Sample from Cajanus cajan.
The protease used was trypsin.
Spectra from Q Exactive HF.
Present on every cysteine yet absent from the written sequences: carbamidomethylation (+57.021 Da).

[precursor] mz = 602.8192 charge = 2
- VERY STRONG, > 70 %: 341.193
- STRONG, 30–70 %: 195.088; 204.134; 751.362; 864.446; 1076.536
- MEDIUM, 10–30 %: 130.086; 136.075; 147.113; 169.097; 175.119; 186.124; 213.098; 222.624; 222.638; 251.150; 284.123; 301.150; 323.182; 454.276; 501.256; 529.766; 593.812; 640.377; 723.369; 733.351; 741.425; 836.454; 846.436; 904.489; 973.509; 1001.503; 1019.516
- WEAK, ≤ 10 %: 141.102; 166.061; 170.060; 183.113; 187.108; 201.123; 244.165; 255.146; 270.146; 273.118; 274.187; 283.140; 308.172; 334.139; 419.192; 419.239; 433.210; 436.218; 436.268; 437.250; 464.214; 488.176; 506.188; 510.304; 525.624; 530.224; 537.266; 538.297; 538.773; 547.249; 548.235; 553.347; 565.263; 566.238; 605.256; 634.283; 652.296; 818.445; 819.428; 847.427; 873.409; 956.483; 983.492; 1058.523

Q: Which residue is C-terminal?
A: K, that is, lysine.

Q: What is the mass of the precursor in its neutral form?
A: Applying (m/z − 1.00728) × 2 yields 1203.624 Da.

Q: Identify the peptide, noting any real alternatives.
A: KGDYTSVIHGK (99%)

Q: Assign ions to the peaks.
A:
* 341.19 = y3
* 864.45 = b8
* 204.13 = y2
* 1076.54 = y10
* 751.36 = b7
* 195.09 = int HG
* 1001.50 = b9
* 741.43 = y7
* 186.12 = b2
* 301.15 = b3
* 454.28 = y4
* 323.18 = y3-H2O
* 640.38 = y6
* 1019.52 = y9
* 904.49 = y8
* 836.45 = a8
* 136.08 = imm(Y)
* 501.26 = b9^2
* 169.10 = b2-NH3
* 846.44 = b8-H2O
* 723.37 = a7
* 529.77 = b10^2
* 593.81 = prec-H2O^2
* 251.15 = int IH
* 147.11 = y1
* 130.09 = y1-NH3
* 284.12 = b3-NH3
* 973.51 = a9
* 733.35 = b7-H2O
* 464.21 = b4
* 436.22 = a4
* 553.35 = y5
* 538.77 = y10^2
* 652.30 = b6
* 983.49 = b9-H2O
* 1058.52 = b10
* 847.43 = b8-NH3
* 187.11 = y2-NH3
* 308.17 = int IHG
* 565.26 = b5
* 548.24 = b5-NH3
* 437.25 = y4-NH3
* 547.25 = b5-H2O
* 436.27 = y4-H2O
* 634.28 = b6-H2O
* 537.27 = a5